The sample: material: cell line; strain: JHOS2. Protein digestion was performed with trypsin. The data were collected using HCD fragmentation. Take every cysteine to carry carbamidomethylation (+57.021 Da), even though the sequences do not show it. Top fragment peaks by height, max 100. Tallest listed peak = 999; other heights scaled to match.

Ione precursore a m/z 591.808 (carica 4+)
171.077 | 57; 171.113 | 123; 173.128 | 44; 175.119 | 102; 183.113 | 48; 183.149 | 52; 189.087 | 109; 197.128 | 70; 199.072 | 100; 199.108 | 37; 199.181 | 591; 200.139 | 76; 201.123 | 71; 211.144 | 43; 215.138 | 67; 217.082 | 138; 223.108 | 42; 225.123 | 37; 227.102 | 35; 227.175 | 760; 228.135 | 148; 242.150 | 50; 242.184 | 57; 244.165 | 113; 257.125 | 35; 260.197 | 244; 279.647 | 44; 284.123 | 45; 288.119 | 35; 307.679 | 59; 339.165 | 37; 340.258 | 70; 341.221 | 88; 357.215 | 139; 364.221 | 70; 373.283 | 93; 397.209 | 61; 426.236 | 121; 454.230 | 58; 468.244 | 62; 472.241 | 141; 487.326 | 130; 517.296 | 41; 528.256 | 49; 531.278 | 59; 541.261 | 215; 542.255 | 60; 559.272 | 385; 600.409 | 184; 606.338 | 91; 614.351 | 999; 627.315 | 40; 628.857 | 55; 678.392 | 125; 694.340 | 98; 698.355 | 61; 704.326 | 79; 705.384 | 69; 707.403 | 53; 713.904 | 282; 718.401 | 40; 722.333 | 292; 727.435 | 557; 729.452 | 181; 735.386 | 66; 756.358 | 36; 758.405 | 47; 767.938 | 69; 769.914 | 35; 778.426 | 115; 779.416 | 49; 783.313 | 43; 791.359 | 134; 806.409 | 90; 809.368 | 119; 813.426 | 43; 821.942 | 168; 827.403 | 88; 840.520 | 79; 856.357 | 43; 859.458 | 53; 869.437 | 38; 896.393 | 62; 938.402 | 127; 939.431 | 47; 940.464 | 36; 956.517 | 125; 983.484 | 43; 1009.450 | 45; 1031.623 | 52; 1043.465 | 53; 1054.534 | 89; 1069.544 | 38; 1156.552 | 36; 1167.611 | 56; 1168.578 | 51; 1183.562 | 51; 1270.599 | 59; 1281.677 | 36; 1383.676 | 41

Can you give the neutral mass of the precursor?
A neutral mass of 2363.203 Da follows from (m/z − 1.00728) × 4.

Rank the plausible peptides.
KLDDSYSEAVRQNEELNLLK
Chance of being right: 99%

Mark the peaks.
242.184	b2
244.165	y4²⁺
260.197	y2
288.119	internal SEA
341.221	internal LNL
357.215	b3
373.283	y3
454.230	b4-H2O
472.241	b4
487.326	y4
528.256	internal RQNE
531.278	a5
541.261	b5-H2O
559.272	b5
600.409	y5
628.857	y10²⁺
678.392	y11²⁺
694.340	a6
704.326	b6-H2O
705.384	y12-NH3²⁺
713.904	y12²⁺
722.333	b6
729.452	y6
769.914	y13-NH3²⁺
778.426	y13²⁺
791.359	b7-H2O
809.368	b7
813.426	y14-NH3²⁺
821.942	y14²⁺
938.402	b8
1009.450	b9

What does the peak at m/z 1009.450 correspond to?
Ion: b9. m/z: 1009.450. Corresponds to the first 9 residues (KLDDSYSEA), charge 1+.

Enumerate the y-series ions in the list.
y2, y3, y4, y5, y6, y10, y11, y12, y13 and y14.

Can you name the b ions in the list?
b2, b3, b4, b5, b6, b7, b8 and b9.

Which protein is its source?
Kinectin (KTN1, Q86UP2), residues 1240 to 1259.